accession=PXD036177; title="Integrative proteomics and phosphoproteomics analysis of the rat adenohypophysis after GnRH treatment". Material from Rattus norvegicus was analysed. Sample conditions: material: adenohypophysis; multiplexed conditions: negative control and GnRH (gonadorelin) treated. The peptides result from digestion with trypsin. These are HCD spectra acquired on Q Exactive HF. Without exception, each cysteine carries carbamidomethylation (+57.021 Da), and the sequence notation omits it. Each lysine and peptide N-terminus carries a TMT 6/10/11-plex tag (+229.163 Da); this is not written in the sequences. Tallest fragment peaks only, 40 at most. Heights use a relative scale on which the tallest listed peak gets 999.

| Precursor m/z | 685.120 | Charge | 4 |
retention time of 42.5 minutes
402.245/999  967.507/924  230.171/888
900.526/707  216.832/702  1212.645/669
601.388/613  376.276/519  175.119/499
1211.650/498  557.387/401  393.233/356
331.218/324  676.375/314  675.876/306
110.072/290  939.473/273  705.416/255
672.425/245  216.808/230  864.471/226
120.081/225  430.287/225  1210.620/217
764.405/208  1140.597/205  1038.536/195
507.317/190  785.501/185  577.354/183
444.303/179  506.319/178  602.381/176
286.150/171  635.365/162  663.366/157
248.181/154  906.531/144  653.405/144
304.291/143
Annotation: 376.276 y1 +K; 601.388 y3 +PQ; 672.425 y4 +A; 906.531 y6 +PH; 331.218 b1 +T; 444.303 b2 +L; 557.387 b3 +I; 785.501 b5 +ID; 900.526 b6 +D; 110.072 Imm-H; 120.081 Imm-F; 230.171 whole tag
Interpretation: TLIIDDPSGNSFVENPHAPQK
ID confidence: 90%
Mods: only the fixed ones; Chemical formula: C116[13C]8H195N29[15N]2O38; Protein: Zinc finger protein ZPR1 (Zpr1, A6J476); Termini: one end was not made by the enzyme